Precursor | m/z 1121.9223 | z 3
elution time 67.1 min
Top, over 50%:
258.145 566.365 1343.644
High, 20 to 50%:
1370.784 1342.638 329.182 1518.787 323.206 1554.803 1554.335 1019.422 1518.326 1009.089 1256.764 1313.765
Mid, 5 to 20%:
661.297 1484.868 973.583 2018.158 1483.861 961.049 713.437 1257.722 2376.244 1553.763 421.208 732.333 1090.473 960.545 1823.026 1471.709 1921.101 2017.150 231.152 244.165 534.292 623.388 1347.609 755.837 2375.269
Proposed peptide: [Carbamidomethyl]-TVAPSTC[Carbamidomethyl]SKPTC[Carbamidomethyl]PPPELLGGPSVFIFPPKPK (35%)
Neutral mass: 3362.745 Da
Annotation:
y(2) 244.17
y(5) 566.37
y(6) 713.44
y(8) 973.58
y(11) 1256.76
y(12) 1313.77
y(13) 1370.78
y(14) 1483.86
y(17) 1823.03
y(18)(2+) 960.55
y(19) 2017.15
y(19)(2+) 1009.09
y(22) 2375.27
b(2) 258.15
b(3) 329.18
b(12) 1347.61
PPK internal 323.21
PPPE internal 421.21
PPPEL internal 534.29
PSTC[Carbamidomethyl]SK internal 661.30
y(18)(2+) 13C 961.05
y(14) 13C 1484.87
y(19) 13C 2018.16

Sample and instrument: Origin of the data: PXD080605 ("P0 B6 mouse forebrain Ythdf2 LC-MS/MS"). Sample origin: Mus musculus. The study identifies proteins that interact with the m6A reader Ythdf2 in newborn (P0) mouse forebrain, and asks how m6A loss changes these interactions. Forebrain lysates from Mettl14 Nestin-Cre conditional knockout and wild-type mice were immunoprecipitated with an anti-Ythdf2 antibody or with control IgG, and the bound proteins were analysed by LC-MS/MS. Sample details: strain: C57BL/6; material: forebrain; time: postnatal day 0; genotype: wild type; treatment: Ythdf2 antibody pull-down; extract: co-immunoprecipitation, in-gel digest. Proteins were digested with trypsin. Instrument: Q Exactive Plus (fragmentation by HCD).